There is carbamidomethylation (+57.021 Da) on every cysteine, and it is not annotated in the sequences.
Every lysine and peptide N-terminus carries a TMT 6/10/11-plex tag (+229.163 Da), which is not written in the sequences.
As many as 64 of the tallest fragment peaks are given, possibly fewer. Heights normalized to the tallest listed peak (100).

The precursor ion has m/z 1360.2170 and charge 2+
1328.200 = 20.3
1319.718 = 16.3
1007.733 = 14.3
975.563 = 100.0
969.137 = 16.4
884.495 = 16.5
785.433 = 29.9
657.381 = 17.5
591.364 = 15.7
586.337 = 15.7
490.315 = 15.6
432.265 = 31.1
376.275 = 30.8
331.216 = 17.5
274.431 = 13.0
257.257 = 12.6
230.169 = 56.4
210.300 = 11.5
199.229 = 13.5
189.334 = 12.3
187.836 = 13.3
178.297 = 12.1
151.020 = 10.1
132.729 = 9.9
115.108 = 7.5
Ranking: {"TTPGAQVSNLGM[Oxidation]ENVPLSSTNK": 0.90}
Mods: oxidation on M12 | Share of listed intensity explained: 65% | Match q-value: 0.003 | Protein's organism: Mus musculus | Precursor neutral mass: 2718.419 Da
Annotated peaks: 376.275 (y1), 490.315 (y2), 591.364 (y3), 975.563 (y7), 331.216 (b1), 432.265 (b2), 586.337 (b4), 657.381 (b5), 785.433 (b6), 884.495 (b7), 230.169 (cleaved tag)

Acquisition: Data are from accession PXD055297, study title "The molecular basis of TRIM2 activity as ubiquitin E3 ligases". Organisms in this study: Homo sapiens and Mus musculus. Conditions of this sample: method: TMT isobaric labelling, high pH reversed-phase fractionation, nanoLC-MS/MS DDA; fraction: fraction 11. Protease for the digest: trypsin. Acquired with HCD fragmentation.